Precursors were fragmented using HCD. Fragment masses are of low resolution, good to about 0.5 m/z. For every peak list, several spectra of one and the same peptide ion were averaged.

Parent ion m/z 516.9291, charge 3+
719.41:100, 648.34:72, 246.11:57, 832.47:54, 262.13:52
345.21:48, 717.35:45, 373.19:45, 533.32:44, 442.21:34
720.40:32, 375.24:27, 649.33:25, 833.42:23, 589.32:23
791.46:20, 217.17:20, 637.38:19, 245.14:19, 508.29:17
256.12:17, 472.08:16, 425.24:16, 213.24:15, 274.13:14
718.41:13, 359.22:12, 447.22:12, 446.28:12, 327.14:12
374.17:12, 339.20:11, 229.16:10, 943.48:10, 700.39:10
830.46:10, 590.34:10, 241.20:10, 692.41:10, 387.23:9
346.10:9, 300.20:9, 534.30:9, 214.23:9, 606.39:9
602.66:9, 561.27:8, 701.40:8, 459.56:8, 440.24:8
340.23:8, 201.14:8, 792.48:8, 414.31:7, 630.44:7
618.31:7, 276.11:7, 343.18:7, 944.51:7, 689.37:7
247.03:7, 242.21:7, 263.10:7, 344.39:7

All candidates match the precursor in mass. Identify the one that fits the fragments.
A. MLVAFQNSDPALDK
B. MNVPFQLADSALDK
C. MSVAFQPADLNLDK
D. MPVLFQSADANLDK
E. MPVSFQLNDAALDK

Option B. The matched b and y ions number 6 for A, 14 for B, 7 for C, 6 for D and 5 for E.

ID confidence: very high
Ion assignments:
* 262.13 = y2
* 375.24 = y3
* 446.28 = y4
* 533.32 = y5
* 648.34 = y6
* 719.41 = y7
* 832.47 = y8
* 246.11 = b2
* 345.21 = b3
* 442.21 = b4
* 589.32 = b5
* 717.35 = b6
* 830.46 = b7
* 245.14 = y2-NH3
* 630.44 = y6-H2O
* 943.48 = y9-NH3
* 327.14 = b3-H2O
* 425.24 = b4-NH3
* 414.31 = a4
* 561.27 = a5
* 689.37 = a6
* 700.39 = y13-H2O²⁺ or b6-NH3
* 534.30 = y5+i
* 590.34 = b5+i
* 649.33 = y6+i
* 718.41 = b6+i
* 720.40 = y7+i
* 833.42 = y8+i
* 944.51 = y9-NH3+i